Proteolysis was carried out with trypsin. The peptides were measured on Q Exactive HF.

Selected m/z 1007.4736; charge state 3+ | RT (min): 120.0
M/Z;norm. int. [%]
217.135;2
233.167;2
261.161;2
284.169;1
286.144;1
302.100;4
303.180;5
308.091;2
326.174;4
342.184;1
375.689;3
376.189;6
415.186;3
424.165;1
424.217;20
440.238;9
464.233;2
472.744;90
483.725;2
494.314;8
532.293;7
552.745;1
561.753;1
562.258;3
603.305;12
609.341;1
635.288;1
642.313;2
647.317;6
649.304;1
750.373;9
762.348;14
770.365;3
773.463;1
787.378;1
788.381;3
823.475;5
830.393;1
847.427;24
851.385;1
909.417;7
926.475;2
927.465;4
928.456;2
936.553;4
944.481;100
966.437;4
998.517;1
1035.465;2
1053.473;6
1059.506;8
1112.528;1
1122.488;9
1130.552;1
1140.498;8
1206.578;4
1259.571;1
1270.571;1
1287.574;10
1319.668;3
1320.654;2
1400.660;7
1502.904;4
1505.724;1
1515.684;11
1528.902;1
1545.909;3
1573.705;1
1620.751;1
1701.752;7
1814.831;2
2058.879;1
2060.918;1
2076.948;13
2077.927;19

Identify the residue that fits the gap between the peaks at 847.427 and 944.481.
The gap is 97.054, which matches proline (P), residue mass 97.053.

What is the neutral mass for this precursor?
First m/z − 1.00728, then × 3: 3019.399 Da.

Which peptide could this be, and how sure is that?
  RLFDDDFGSSFLDGELFDPPFYHQR	0.99

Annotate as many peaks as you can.
| m/z | ion |
|---|---|
| 303.180 | y_2+ |
| 440.238 | y_3+ |
| 603.305 | y_4+ |
| 750.373 | y_5+ |
| 375.689 | y_5++ |
| 847.427 | y_6+ |
| 424.217 | y_6++ |
| 944.481 | y_7+ |
| 472.744 | y_7++ |
| 1059.506 | y_8+ |
| 1206.578 | y_9+ |
| 1319.668 | y_10+ |
| 1505.724 | y_12+ |
| 1620.751 | y_13+ |
| 532.293 | b_4+ |
| 647.317 | b_5+ |
| 762.348 | b_6+ |
| 909.417 | b_7+ |
| 966.437 | b_8+ |
| 483.725 | b_8++ |
| 1053.473 | b_9+ |
| 1140.498 | b_10+ |
| 1287.574 | b_11+ |
| 1400.660 | b_12+ |
| 1515.684 | b_13+ |
| 1701.752 | b_15+ |
| 851.385 | b_15++ |
| 1814.831 | b_16+ |
| 2076.948 | b_18+ |
| 830.393 | y_6-NH3+ |
| 464.233 | y_7-NH3++ |
| 1035.465 | b_9-H2O+ |
| 1122.488 | b_10-H2O+ |
| 561.753 | b_10-H2O++ |
| 635.288 | b_11-H2O++ |
| 1259.571 | a_11+ |
| 233.167 | internal-LF-CO |
| 261.161 | internal-LF |
| 286.144 | internal-LDG |
| 302.100 | internal-DGE |
| 342.184 | internal-PPF |
| 376.189 | internal-LFD |
| 415.186 | internal-LDGE |
| 642.313 | internal-PPFYH |
| 770.365 | internal-PPFYHQ |

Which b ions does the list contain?
b4, b5, b6, b7, b8, b9, b10, b11, b12, b13, b15, b16 and b18.

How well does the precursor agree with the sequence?
Theory gives m/z 1007.4665; the error is then +7.0 ppm.